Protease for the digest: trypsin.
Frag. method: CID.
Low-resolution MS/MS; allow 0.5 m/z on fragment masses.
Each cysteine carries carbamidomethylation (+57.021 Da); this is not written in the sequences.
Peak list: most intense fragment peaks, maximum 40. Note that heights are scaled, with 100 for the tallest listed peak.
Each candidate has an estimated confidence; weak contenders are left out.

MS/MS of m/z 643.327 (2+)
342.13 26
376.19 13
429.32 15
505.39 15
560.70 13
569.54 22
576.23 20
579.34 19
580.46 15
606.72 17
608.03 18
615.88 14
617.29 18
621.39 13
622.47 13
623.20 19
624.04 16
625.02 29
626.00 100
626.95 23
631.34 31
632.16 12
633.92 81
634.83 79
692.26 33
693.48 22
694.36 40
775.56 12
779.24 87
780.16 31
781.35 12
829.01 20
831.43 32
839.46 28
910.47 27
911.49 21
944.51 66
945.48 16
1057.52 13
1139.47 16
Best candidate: EFVAFLM(+15.99)DGLK, 0.99
Mods: oxidation on M7 | Calculated monoisotopic mass: 1284.6424 Da | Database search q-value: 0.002 | Precursor neutral mass: 1284.639 Da | Residues the ladder does not order: E1-F2, M7-L10
Interpreted peaks: y5 (579.34) | y6 (692.26) | y7 (839.46) | y8 (910.47) | y9^2 (505.39) | b3 (376.19) | b10 (1139.47) | b4-H2O (429.32) | b5-H2O (576.23) | precursor-H2O^2 (633.92)